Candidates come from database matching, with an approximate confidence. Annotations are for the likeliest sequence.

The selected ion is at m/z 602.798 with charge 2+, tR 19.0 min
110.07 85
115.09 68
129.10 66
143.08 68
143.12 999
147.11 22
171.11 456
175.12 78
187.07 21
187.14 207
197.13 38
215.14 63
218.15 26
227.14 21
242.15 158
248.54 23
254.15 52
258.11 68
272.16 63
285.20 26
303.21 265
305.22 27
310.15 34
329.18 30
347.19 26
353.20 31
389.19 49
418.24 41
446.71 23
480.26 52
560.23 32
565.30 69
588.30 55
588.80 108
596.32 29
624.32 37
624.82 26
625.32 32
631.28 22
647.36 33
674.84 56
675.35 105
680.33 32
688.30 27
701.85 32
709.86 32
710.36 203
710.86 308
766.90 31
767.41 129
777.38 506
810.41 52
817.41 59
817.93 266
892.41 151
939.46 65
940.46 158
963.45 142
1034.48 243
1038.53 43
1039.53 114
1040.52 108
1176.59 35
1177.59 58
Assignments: 147.11 is y1+, 218.15 is y2+, 347.19 is y3+, 418.24 is y4+, 565.30 is y5+, 680.33 is y6+, 777.38 is y7+, 389.19 is y7++, 892.41 is y8+, 446.71 is y8++, 963.45 is y9+, 1034.48 is y10+, 171.11 is b2+, 242.15 is b3+, 129.10 is y1-H2O+, 329.18 is y3-H2O+, 143.12 is a2+, 115.09 is internal-AA-CO, 143.08 is internal-AA, 187.07 is internal-AD, 258.11 is internal-AAD, 560.23 is internal-PDFAE
Potential peptides:
1. AVAADPDFAEAK [99%]
Theoretical neutral mass: 1203.5772 Da
Protein match: Uncharacterized protein (C3Y92_15200, A0A4P6HQD7)
Position in protein: 207-218
Order not shown by the fragments: A1-V2
Probably co-isolated: GITIATAHVEYQTDKR (3+, m/z 601.65): 175.12 is y1+, 272.16 is b3+, 303.21 is y2+, 810.41 is y6+, 939.46 is y7+, 1038.53 is y8+

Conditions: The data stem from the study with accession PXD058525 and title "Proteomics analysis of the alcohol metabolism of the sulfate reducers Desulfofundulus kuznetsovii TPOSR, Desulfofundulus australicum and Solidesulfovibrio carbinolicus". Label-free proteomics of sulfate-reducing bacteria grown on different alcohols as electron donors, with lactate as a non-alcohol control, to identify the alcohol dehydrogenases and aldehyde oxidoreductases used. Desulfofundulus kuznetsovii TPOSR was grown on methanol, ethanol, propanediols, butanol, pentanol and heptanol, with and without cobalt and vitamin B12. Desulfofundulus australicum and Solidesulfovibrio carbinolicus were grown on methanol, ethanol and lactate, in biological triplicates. Sample details: material: cells; genotype: wild type; treatment: electron donor: methanol; dose: 20 mM; medium: sulfate basal medium with cobalt and vitamin B12; time: mid-exponential phase. Peptides were generated by digestion with trypsin. Fragment spectra were generated by HCD and measured on Orbitrap Exploris 480.